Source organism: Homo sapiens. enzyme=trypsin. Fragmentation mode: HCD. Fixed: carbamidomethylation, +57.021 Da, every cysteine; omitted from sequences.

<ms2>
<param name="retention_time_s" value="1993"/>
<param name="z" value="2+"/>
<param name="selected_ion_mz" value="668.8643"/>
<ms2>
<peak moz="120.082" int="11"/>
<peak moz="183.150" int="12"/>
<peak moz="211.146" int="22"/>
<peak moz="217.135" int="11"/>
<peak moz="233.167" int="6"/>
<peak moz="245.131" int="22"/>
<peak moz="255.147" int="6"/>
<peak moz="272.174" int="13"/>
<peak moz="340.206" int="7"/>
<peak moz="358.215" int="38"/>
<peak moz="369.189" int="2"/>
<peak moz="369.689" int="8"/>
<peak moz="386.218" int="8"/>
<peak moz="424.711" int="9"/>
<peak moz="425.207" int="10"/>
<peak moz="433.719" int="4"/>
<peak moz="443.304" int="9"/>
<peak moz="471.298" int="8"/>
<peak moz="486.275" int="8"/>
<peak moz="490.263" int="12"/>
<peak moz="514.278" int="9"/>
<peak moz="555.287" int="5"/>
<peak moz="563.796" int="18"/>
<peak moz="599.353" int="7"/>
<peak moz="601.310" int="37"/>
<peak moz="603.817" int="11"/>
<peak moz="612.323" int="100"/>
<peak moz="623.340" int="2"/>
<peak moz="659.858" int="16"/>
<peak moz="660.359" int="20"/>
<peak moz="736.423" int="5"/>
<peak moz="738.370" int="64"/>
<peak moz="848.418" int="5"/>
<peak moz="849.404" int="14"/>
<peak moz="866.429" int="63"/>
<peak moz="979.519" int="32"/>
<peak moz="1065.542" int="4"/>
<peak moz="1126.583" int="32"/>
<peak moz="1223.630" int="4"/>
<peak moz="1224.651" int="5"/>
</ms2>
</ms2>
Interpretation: LPFIQHSQNPR
Reliability: 99%
Mods: none
Formula: C60H93N19O16
Explained intensity: 95%
Cleavages seen: 9 of 10
Source protein: G protein pathway suppressor 2 (GPS2, Q13227)
Residues: 313-323
Taxon: Homo sapiens
Measured neutral mass: 1335.714 Da
Residues the ladder does not order: P10-R11
Annotated peaks: imm F at 120.082, a2 at 183.150, b2 at 211.146, PF-CO internal at 217.135, PF internal at 245.131, y2-NH3 at 255.147, y2 at 272.174, b3-H2O at 340.206, b3 at 358.215, y3-NH3 at 369.189, y6^2+ at 369.689, y3 at 386.218, y7-H2O^2+ at 424.711, y7-NH3^2+ at 425.207, y7^2+ at 433.719, a4 at 443.304, b4 at 471.298, PFIQ internal at 486.275, y8^2+ at 490.263, y4 at 514.278, y9-NH3^2+ at 555.287, y9^2+ at 563.796, y5 at 601.310, y10^2+ at 612.323, precursor-H2O^2+ at 659.858, precursor-H2O^2+ isotope at 660.359, b6 at 736.423, y6 at 738.370, y7-H2O at 848.418, y7-NH3 at 849.404, y7 at 866.429, y8 at 979.519, y9 at 1126.583, y10 at 1223.630